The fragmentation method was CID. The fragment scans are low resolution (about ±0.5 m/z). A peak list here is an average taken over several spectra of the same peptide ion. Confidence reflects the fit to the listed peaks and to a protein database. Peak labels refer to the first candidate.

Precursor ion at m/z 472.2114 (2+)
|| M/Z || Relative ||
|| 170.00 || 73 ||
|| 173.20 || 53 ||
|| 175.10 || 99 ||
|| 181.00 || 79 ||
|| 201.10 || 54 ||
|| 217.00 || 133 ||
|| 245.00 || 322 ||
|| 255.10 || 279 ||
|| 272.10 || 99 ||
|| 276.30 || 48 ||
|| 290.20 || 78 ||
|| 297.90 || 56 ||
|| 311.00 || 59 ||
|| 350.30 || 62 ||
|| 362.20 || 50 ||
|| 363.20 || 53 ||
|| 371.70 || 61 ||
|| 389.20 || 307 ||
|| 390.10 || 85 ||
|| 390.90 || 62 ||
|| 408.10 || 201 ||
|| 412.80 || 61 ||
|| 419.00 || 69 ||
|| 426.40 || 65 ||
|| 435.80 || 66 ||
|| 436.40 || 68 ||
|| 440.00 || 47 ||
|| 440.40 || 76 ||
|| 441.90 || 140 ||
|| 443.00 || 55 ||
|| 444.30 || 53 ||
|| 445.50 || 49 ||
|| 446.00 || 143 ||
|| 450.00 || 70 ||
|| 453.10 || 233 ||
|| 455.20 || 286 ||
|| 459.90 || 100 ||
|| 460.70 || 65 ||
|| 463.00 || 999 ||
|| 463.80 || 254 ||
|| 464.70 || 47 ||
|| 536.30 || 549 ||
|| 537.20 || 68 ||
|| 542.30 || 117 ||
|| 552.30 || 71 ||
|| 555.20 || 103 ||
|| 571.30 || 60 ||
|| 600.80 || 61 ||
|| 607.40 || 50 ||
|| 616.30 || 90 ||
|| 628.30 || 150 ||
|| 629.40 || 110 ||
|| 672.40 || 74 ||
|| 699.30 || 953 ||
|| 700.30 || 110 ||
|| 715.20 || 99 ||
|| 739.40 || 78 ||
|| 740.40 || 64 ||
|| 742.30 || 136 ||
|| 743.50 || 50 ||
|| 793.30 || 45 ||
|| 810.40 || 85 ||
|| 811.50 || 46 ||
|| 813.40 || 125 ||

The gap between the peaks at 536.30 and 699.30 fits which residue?
The step is 163.00; tyrosine (Y) has residue mass 163.06 and matches it.

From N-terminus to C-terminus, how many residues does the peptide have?
The peptide has 7 residues.

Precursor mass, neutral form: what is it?
942.408 Da, calculated as (m/z − 1.00728) × 2.

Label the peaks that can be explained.
y1 at 175.10; a2 at 217.00; b2 at 245.00; y2-H2O at 272.10; y2 at 290.20; y3 at 389.20; b3 at 408.10; prec-H2O^2+ at 463.00; y4 at 536.30; b4 at 555.20; y5 at 699.30; y5 isotope at 700.30; y6-H2O at 810.40; y6-H2O isotope at 811.50

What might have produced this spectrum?
DEYFVDR, probability 0.98

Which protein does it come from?
U1 snRNP-associated protein usp107 (usp107, Q8WZK0), residues 467 to 473.